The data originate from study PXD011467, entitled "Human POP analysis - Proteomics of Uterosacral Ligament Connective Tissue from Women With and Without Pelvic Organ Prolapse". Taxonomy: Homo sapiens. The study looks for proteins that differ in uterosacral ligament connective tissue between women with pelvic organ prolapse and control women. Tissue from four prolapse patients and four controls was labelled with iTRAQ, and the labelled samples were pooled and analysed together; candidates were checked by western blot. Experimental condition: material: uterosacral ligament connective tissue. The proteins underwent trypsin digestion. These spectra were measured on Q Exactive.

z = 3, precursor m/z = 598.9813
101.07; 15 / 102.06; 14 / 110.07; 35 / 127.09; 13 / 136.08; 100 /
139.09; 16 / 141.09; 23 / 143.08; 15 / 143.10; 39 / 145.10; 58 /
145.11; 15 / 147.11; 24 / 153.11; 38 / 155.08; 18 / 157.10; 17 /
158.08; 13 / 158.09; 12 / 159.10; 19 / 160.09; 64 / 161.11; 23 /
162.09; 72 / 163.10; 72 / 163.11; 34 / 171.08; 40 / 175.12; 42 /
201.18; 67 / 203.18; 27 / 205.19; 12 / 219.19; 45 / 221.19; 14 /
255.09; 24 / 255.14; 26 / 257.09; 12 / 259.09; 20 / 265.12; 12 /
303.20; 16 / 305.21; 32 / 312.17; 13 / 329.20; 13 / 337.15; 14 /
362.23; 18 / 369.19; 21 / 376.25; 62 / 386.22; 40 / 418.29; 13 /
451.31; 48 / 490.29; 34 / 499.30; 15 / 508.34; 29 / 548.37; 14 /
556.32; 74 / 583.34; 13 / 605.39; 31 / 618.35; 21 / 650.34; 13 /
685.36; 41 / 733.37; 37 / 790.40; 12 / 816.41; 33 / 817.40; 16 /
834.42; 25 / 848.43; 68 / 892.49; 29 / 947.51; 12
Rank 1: (itraq8)-ANQDTIYEGIGGPR, confident, 99%
Chemical formula: C70[13C]7H123N22[15N]O26 | Calculated monoisotopic mass: 1793.9215 Da | Mass error: +0.3 ppm | Bond coverage: 12 of 13 | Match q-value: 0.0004 | Source protein: Collagen alpha-1(V) chain (COL5A1, P20908) | Location: 436-449 | Neutral mass: 1793.922 Da | Termini: one end was not made by the enzyme | Residues the ladder does not order: G12-P13
Annotation:
m/z 101.07: imm(Q)
m/z 102.06: imm(E)
m/z 136.08: imm(Y)
m/z 158.09: y(1)-NH3
m/z 175.12: y(1)
m/z 255.14: y(2)-NH3
m/z 312.17: y(3)-NH3
m/z 329.20: y(3)
m/z 369.19: y(4)-NH3
m/z 376.25: b(1)
m/z 386.22: y(4)
m/z 490.29: b(2)
m/z 499.30: y(5)
m/z 556.32: y(6)
m/z 618.35: b(3)
m/z 685.36: y(7)
m/z 733.37: b(4)
m/z 816.41: b(5)-H2O
m/z 817.40: b(5)-NH3
m/z 834.42: b(5)
m/z 848.43: y(8)
m/z 947.51: b(6)